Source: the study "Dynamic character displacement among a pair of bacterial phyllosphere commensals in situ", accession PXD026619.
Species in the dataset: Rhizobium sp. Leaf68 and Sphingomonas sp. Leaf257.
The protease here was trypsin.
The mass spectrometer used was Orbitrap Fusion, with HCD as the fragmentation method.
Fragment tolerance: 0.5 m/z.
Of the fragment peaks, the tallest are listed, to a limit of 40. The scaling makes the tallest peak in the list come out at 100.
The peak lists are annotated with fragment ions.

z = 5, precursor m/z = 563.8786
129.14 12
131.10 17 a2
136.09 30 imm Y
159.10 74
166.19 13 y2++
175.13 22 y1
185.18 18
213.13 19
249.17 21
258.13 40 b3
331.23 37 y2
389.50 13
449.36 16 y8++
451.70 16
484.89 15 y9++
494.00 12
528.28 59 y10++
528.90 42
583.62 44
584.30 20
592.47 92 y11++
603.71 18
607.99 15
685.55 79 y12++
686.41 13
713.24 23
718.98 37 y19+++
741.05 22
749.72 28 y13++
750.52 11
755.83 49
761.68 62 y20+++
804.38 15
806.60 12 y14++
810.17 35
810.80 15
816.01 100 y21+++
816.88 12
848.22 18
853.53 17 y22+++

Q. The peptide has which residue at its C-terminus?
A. That is arginine (R).

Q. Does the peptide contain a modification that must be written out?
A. No.

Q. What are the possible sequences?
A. TGVIYQGRDDVNQWQSAHAAATDRR
Match probability: 0.99
Next best: nothing close

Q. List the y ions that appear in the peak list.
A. y1, y2, y8, y9, y10, y11, y12, y13, y14, y19, y20, y21 and y22.

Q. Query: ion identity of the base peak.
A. m/z: 816.01 | Ion: y21+++ | Description: the last 21 residues (YQGRDDVNQWQSAHAAATDRR), charge 3+